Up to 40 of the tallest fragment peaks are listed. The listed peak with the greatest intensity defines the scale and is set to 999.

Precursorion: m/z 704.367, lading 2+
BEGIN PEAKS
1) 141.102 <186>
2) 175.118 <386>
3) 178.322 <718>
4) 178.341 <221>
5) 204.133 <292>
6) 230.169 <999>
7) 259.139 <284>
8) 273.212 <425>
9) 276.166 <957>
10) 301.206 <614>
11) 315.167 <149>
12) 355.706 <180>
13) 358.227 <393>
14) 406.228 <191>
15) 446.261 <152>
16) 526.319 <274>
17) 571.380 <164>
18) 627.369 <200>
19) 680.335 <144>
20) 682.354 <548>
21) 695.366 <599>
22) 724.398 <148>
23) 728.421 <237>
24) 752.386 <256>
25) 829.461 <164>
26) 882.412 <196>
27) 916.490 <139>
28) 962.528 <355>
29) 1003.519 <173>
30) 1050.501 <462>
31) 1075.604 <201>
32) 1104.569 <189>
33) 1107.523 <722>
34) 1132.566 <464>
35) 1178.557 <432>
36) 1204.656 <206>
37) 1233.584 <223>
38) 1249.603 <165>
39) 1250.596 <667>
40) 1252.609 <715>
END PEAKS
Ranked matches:
* [+229.1629]-AGPATTTSSETR	99%
Mods: a TMT 6/10/11-plex tag on the N-terminus
Intensity explained: 54%
Protein: Biorientation of chromosomes in cell division protein 1-like 1 (BOD1L1, Q8NFC6)
Species: Homo sapiens
Measured neutral mass: 1406.719 Da
Stretches of unproven order: P3-A4
Interpreted peaks: 175.118 = y1 | 276.166 = y2 | 882.412 = y8 | 1050.501 = y10 | 1107.523 = y11 | 301.206 = b1 | 358.227 = b2 | 526.319 = b4 | 627.369 = b5 | 829.461 = b7 | 916.490 = b8 | 1003.519 = b9 | 1132.566 = b10 | 259.139 = y2-NH3 | 273.212 = a1 | 1104.569 = a10 | 695.366 = p-H2O++ | 230.169 = intact tag

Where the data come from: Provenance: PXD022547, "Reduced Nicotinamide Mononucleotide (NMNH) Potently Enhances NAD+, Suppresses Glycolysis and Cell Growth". Material from Homo sapiens was analysed. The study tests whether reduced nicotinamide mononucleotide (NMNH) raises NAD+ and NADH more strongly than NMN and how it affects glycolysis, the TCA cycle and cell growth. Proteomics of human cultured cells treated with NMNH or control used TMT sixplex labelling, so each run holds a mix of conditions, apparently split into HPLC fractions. Sample details: material: cultured cells. The protease here was trypsin. The instrument in this experiment was Orbitrap Fusion Lumos; ions were fragmented by HCD.